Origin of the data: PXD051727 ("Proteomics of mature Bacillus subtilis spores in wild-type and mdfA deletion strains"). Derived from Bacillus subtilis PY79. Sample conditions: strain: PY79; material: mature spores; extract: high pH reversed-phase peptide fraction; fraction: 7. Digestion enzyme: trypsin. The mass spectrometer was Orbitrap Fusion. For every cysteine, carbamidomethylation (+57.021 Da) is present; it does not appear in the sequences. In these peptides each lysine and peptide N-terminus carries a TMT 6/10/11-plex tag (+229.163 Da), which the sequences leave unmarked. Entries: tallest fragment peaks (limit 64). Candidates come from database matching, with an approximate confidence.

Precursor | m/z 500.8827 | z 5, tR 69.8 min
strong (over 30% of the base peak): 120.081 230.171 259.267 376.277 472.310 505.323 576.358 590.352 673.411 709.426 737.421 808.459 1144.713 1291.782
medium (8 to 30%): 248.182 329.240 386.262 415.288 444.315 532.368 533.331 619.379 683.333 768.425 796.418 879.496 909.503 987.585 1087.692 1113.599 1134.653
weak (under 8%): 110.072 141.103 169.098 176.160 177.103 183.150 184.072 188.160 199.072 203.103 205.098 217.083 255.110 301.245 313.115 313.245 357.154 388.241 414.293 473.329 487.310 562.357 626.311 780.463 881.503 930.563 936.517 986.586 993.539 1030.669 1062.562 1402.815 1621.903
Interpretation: VGFGFAAGGSEFGGKPAEK
Confidence in the match: 99%
Modifications: only the fixed ones
Molecular formula: C107[13C]12H181N24[15N]3O31
Error: +1.6 ppm
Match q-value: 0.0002
Taxon: Bacillus subtilis
Ion assignments:
ion	m/z
Imm-F	120.081
int. PA-CO	141.103
int. PA	169.098
int. GF-CO	177.103
int. SE-H2O	199.072
int. GF	205.098
int. SE	217.083
cleaved tag	230.171
a1+	301.245
b1+	329.240
y1+	376.277
b2+	386.262
int. GK	415.288
int. GGK	472.310
y2-H2O+	487.310
y2+	505.323
b3+	533.331
a4+	562.357
y3+	576.358
b4+	590.352
int. FGGK	619.379
y4+	673.411
a5+	709.426
b5+	737.421
a6+	780.463
b6+	808.459
b7+	879.496
b8+	936.517
b9+	993.539
y5+	1030.669
b10-H2O+	1062.562
y6+	1087.692
y7+	1144.713
y8+	1291.782
y9-H2O+	1402.815
y12+	1621.903